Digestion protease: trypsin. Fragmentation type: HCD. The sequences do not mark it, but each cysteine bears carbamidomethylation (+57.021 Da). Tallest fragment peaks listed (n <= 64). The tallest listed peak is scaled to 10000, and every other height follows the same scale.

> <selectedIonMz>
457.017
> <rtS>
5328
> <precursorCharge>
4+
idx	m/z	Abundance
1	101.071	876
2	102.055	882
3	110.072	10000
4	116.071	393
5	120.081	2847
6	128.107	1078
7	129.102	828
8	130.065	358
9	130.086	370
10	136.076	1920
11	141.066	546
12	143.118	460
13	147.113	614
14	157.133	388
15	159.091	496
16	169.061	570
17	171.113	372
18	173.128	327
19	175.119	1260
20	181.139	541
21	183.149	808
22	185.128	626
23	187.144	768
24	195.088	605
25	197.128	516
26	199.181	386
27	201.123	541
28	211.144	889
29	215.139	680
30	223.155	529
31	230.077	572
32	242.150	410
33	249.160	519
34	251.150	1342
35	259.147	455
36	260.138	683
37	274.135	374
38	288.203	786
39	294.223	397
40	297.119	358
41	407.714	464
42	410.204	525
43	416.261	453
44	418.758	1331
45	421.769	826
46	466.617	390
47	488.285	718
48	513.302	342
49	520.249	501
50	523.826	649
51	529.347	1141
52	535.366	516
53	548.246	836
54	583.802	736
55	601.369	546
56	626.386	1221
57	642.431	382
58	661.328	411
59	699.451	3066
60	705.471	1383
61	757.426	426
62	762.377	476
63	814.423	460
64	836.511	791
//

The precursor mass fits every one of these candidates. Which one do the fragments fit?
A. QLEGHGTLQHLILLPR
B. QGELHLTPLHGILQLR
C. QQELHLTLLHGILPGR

B

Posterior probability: 0.99
Peaks accounted for:
101.071	a1
102.055	imm(E)
110.072	imm(H)
143.118	internal GI-CO
169.061	b2-NH3
171.113	internal GI
175.119	y1
183.149	internal PL-CO
187.144	internal LT-CO
195.088	internal HG
197.128	internal LT-H2O
211.144	internal PL
215.139	internal LT
223.155	internal LH-CO
242.150	internal LQ
251.150	internal LH
274.135	b5-H2O 2+
288.203	y2
297.119	b3-H2O
410.204	b4-H2O
416.261	y3
418.758	y7 2+
466.617	y12 3+
523.826	y9 2+
529.347	y4
548.246	b5-NH3
583.802	b11-NH3 2+
642.431	y5
661.328	b6-NH3
699.451	y6
762.377	b7-NH3
836.511	y7